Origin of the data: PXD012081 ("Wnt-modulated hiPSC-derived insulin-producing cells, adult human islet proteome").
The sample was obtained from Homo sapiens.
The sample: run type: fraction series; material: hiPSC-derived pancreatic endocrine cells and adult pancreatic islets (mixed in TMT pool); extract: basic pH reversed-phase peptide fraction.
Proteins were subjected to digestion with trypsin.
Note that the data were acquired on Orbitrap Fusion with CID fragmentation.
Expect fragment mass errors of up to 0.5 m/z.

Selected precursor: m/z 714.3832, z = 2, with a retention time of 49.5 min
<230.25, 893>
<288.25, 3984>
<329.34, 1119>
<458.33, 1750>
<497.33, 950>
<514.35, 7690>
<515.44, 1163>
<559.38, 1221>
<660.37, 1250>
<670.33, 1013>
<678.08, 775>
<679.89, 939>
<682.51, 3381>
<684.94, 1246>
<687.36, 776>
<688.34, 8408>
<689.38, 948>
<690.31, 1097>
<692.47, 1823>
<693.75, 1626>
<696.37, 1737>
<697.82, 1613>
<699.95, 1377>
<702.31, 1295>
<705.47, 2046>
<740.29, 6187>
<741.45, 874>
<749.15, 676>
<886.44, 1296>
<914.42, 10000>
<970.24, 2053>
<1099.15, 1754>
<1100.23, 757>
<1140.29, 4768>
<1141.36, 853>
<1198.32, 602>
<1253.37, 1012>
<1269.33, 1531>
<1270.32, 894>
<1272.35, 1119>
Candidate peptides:
1. [TMT6plex]-VETEPEPELR, 99%
Mods: a TMT 6/10/11-plex tag on the N-terminus; Monoisotopic mass: 1426.7507 Da; Error: +0.8 ppm; From protein: Apolipoprotein E (APOE, P02649); Protein positions: 24-33; Precursor neutral mass: 1426.752 Da; Peptide ends: one end was not made by the enzyme; Residues the ladder does not order: P5-E6, P7-E8, L9-R10
Annotated peaks: 914.42 is b6+, 688.34 is b4+, 514.35 is y4+, 740.29 is y6+, 1140.29 is b8+, 288.25 is y2+, 970.24 is y8+, 705.47 is prec-H2O++, 458.33 is b2+, 886.44 is a6+, 660.37 is a4+, 559.38 is b3+, 515.44 is y4+ M+1, 329.34 is b1+, 670.33 is b4-H2O+, 497.33 is y4-NH3+, 689.38 is b4+ M+1, 741.45 is y6+ M+1, 1141.36 is b8+ M+1